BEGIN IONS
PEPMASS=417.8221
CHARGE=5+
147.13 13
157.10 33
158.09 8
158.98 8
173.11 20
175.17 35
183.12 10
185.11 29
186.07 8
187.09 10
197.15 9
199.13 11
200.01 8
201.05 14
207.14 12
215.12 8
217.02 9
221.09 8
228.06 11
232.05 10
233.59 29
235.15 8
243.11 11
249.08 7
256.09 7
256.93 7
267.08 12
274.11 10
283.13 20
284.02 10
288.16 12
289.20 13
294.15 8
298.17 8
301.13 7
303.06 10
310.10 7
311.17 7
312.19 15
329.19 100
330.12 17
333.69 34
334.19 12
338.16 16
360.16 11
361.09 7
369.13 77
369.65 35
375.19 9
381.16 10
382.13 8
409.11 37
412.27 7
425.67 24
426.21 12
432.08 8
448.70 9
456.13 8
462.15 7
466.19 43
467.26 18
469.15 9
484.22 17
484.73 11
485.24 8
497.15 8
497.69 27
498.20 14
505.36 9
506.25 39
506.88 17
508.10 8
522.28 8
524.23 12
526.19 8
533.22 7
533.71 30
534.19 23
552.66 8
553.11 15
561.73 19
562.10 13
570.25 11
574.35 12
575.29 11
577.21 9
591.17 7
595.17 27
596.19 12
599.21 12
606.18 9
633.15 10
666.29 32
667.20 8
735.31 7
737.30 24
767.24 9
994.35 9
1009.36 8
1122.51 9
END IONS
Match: INKLHSEGDQLLAAEHPGR, secure, 99%
Share of listed intensity explained: 41%
Taxon: Homo sapiens
Stretches of unproven order: I1-N2, K3-L4, H5-Q10
Ion assignments:
| m/z | ion |
|---|---|
| 157.10 | y1-18 |
| 175.17 | y1 |
| 215.12 | y2-17 |
| 228.06 | b2 |
| 232.05 | y2 |
| 233.59 | y4^2+ |
| 235.15 | b4^2+ |
| 298.17 | y5^2+ |
| 311.17 | y3-18 |
| 329.19 | y3 |
| 333.69 | y6^2+ |
| 338.16 | b3-18 |
| 369.13 | y7^2+ |
| 425.67 | y8^2+ |
| 466.19 | y4 |
| 467.26 | y4 isotope |
| 497.69 | b9^2+ or b14^3+ |
| 561.73 | b10^2+ |
| 577.21 | y5-18 or y16^3+ |
| 595.17 | y5 |
| 596.19 | y5 isotope |
| 666.29 | y6 |
| 667.20 | y6 isotope |
| 737.30 | y7 |
| 1122.51 | b10 |

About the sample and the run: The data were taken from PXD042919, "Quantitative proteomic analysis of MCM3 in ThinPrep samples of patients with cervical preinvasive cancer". In terms of species, the sample is from Homo sapiens. Proteins were digested with trypsin. Expect fragment mass errors of up to 0.5 m/z.